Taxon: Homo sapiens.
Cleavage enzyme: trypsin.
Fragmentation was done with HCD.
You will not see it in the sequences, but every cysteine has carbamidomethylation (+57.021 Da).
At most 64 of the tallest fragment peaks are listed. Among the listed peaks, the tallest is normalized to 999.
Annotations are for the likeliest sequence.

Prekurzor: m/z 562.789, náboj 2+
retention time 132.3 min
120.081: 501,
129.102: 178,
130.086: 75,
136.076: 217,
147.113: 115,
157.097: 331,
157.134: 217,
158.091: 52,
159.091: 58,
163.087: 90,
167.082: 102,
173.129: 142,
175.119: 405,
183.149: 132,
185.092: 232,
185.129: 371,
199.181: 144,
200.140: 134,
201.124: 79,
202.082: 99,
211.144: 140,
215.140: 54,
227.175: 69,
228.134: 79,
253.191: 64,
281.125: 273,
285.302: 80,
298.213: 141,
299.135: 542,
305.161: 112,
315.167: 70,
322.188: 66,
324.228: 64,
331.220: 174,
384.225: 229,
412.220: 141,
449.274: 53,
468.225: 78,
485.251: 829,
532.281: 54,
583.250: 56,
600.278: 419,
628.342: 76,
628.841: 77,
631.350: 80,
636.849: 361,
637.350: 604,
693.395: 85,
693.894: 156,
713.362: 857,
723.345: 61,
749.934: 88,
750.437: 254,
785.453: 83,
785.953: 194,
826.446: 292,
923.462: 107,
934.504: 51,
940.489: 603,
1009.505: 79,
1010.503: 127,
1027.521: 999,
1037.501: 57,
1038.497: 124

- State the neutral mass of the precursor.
  1123.563 Da, i.e. (m/z − 1.00728) × 2.

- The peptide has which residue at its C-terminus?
  The residue is arginine (R).

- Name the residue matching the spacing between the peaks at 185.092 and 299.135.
  Subtraction gives 114.043, which matches the residue mass of asparagine (N) (114.043).

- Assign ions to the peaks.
  120.081 imm F, 136.076 imm Y, 157.097 a2, 158.091 y1-NH3, 167.082 b2-H2O, 175.119 y1, 185.092 b2, 199.181 internal IL-CO, 200.140 internal NI-CO, 202.082 internal SN, 227.175 internal IL, 228.134 internal NI, 281.125 b3-H2O, 299.135 b3, 305.161 y2-NH3, 315.167 internal SNI, 322.188 y2, 384.225 a4, 412.220 b4, 468.225 y3-NH3, 485.251 y3, 583.250 y4-NH3, 600.278 y4, 713.362 y5, 826.446 y6, 923.462 y7-NH3, 940.489 y7, 1009.505 y8-H2O, 1010.503 y8-NH3, 1027.521 y8

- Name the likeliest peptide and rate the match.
  PSNILDYFR [99%]

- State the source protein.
  ATPase family AAA domain-containing protein 5 (ATAD5, Q96QE3), residues 59 to 67.